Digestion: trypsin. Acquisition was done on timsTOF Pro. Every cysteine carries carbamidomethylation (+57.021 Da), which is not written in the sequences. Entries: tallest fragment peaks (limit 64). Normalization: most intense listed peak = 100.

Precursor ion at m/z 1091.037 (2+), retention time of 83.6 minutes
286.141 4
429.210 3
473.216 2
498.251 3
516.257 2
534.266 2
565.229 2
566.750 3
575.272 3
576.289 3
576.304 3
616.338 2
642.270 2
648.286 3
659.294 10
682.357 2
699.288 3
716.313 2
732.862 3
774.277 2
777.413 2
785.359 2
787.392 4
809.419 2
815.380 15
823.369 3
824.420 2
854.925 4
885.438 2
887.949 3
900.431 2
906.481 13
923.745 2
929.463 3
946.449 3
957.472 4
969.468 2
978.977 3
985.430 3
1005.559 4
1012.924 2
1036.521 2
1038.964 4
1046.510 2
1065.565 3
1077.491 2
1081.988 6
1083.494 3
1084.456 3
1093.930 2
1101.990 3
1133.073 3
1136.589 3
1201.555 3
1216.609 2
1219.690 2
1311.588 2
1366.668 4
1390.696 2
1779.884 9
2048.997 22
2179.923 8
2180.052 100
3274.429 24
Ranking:
1) GNMVAWGVTEMVPHGGAQLIN - very high
Modifications: none
Monoisotopic mass: 2180.0507 Da
Intensity explained: 28%
Backbone bonds with an ion: 10 of 20
Protein match: Pentraxin 3 (ptx3a, A0A8D0D8I8)
Position in protein: 447-467
Precursor neutral mass: 2180.059 Da
Assignments: 809.419 y8+; 906.481 y9+; 1005.559 y10+; 1136.589 y11+; 1366.668 y13+; 854.925 y16++; 1779.884 y17+; 473.216 b5+; 659.294 b6+; 716.313 b7+; 815.380 b8+; 2048.997 b20+; 642.270 b6-NH3+; 699.288 b7-NH3+; 787.392 a8+